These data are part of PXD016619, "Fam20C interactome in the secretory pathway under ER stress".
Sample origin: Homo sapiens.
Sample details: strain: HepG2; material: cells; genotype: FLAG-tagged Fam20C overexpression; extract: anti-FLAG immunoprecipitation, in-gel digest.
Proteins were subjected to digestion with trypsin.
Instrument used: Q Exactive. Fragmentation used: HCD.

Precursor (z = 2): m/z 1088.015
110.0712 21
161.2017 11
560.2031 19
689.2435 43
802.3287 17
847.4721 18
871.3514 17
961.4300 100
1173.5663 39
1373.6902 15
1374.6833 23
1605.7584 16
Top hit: [+57.0215]-YSHDELSILVPLQQC[+57.0215]C[+57.0215]R
Confidence: 30%
Competing matches: YSH[+57.0215]DELSILVPLQQC[+57.0215]C[+57.0215]R (5%)
Annotated peaks (best match):
- y7, 961.4300
- y9, 1173.5663
- y11, 1373.6902
- b4, 560.2031
- b5, 689.2435
- b6, 802.3287
- b7-18, 871.3514
- imm H, 110.0712
- y11 M+1, 1374.6833